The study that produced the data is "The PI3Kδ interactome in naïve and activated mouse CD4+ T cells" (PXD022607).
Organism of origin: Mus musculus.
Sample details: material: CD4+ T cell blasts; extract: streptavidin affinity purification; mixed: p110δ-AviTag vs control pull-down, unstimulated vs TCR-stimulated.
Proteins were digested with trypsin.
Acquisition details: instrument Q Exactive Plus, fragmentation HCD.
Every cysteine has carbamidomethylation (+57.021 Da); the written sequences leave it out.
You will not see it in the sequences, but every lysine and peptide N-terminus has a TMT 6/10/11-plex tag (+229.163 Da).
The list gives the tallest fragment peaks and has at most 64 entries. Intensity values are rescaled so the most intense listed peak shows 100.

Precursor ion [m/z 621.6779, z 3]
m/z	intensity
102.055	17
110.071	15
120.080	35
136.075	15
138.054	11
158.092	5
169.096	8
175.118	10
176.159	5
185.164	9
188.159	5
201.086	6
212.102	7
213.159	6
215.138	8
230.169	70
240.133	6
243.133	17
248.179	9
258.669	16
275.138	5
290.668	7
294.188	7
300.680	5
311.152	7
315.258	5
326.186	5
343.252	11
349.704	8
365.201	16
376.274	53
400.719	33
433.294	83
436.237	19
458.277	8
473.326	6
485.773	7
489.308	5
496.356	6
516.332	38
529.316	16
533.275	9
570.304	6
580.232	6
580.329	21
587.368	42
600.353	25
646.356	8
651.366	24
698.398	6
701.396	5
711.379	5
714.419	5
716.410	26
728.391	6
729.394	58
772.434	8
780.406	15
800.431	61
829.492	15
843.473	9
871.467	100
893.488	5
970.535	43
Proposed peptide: IGEAEAAVIEAM[Oxidation]GK
Est. probability: 99%
Could also be: none
Molecular formula: C75[13C]8H141N17[15N]2O26S
Monoisotopic mass: 1862.0225 Da
Matched intensity: 74%
Backbone bonds with an ion: 12 of 13
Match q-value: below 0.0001
Protein's organism: Mus musculus
Explained peaks:
376.274	y1
433.294	y2
580.329	y3
290.668	y3(2+)
651.366	y4
326.186	y4(2+)
780.406	y5
893.488	y6
343.252	b1
529.316	b3
600.353	b4
729.394	b5
800.431	b6
871.467	b7
970.535	b8
516.332	y3-CH4SO
258.669	y3-CH4SO(2+)
587.368	y4-CH4SO
294.188	y4-CH4SO(2+)
716.410	y5-CH4SO
829.492	y6-CH4SO
711.379	b5-H2O
315.258	a1
701.396	a5
772.434	a6
843.473	a7
185.164	int(VI-CO)
201.086	int(EA)
213.159	int(VI)
215.138	int(IE-CO)
243.133	int(IE)
102.055	Imm-E
230.169	tag ion